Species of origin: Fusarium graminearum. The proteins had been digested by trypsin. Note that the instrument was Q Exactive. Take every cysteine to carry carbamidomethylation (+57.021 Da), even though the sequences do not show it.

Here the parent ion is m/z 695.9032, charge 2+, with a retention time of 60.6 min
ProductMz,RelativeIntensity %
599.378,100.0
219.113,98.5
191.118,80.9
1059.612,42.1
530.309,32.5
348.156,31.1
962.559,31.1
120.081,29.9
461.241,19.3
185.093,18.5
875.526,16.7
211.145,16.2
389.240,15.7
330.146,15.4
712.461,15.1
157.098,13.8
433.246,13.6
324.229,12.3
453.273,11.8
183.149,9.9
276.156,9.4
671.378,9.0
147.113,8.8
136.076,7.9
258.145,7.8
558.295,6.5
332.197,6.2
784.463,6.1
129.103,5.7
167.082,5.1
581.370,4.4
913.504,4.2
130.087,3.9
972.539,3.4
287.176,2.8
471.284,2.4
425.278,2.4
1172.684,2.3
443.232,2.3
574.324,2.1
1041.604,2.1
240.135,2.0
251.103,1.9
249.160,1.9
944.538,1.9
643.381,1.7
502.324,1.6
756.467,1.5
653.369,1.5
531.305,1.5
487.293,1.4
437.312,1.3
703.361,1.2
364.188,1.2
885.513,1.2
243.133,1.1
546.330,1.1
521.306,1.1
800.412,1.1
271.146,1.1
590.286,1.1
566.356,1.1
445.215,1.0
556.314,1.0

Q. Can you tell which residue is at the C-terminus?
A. The residue is lysine (K).

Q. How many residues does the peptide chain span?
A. 12 amino acid residues.

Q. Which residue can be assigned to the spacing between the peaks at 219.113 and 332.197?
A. The gap amounts to 113.084; the matching residue is leucine or isoleucine (L/I) at residue mass 113.084.

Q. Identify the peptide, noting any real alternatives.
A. AFLPSYIPIIEK
How sure: 0.99

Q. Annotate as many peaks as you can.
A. 147.113 [y1+] | 276.156 [y2+] | 389.240 [y3+] | 502.324 [y4+] | 599.378 [y5+] | 712.461 [y6+] | 875.526 [y7+] | 962.559 [y8+] | 1059.612 [y9+] | 530.309 [y9++] | 219.113 [b2+] | 332.197 [b3+] | 129.103 [y1-H2O+] | 130.087 [y1-NH3+] | 258.145 [y2-H2O+] | 581.370 [y5-H2O+] | 1041.604 [y9-H2O+] | 521.306 [y9-H2O++] | 191.118 [a2+] | 157.098 [internal PS-CO] | 167.082 [internal PS-H2O] | 183.149 [internal LP-CO] | 185.093 [internal PS] | 211.145 [internal LP] | 243.133 [internal IE] | 251.103 [internal SY] | 324.229 [internal IPI] | 330.146 [internal PSY-H2O] | 348.156 [internal PSY] | 364.188 [internal SYI] | 437.312 [internal IPII] | 453.273 [internal PIIE] | 461.241 [internal LPSY] | 487.293 [internal YIPI] | 558.295 [internal PSYIP] | 671.378 [internal PSYIPI] | 120.081 [immonium F] | 136.076 [immonium Y]

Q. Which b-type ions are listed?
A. b2 and b3.

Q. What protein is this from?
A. coproporphyrinogen oxidase (MDCFG202_LOCUS117588, A0A8H3JSV0, Gibberella zeae), residues 315 to 326 (shared; other genes: 1).

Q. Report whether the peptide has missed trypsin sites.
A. None were missed.

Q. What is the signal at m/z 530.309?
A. Ion: y9++. m/z: 530.309. Corresponds to the last 9 residues (PSYIPIIEK), charge 2+.